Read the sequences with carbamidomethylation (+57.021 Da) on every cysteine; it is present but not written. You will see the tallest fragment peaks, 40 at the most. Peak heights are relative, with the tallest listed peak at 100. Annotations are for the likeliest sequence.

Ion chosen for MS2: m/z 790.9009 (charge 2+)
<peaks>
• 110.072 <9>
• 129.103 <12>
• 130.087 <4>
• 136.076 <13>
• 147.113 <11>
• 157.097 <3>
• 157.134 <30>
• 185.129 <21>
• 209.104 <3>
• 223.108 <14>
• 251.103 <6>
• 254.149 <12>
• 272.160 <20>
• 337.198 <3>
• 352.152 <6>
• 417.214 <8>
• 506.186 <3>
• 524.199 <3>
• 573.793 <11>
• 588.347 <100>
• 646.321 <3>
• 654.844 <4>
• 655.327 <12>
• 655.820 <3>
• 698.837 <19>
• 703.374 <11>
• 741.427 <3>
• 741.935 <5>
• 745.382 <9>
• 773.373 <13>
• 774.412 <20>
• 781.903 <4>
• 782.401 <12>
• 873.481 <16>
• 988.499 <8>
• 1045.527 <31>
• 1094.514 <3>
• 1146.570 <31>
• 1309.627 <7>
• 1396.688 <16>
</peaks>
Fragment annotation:
mz,ion
147.113,y1
588.347,y5
703.374,y6
774.412,y7
873.481,y8
988.499,y9
1045.527,y10
1146.570,y11
573.793,y11 2+
1309.627,y12
655.327,y12 2+
1396.688,y13
698.837,y13 2+
185.129,b2
272.160,b3
129.103,y1-H2O
130.087,y1-NH3
646.321,y12-H2O 2+
254.149,b3-H2O
417.214,b4-H2O
157.134,a2
781.903,precursor-H2O 2+
223.108,int SY-CO
251.103,int SY
352.152,int SYT
136.076,Imm-Y
Candidates, best first:
- AISYTGDVADPSRTK (0.99)
Theoretical neutral mass: 1579.7842 Da; Mass error: +1.9 ppm; Share of listed intensity explained: 85%; Cleavages seen: 10 of 14; Source protein: Pyruvate carboxylase, mitochondrial (PC, P11498); Species: Homo sapiens; Observed mass: 1579.787 Da

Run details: Taxon: Homo sapiens. Conditions of this sample: method: Q Exactive, LC-MS/MS. Fragmentation type: HCD.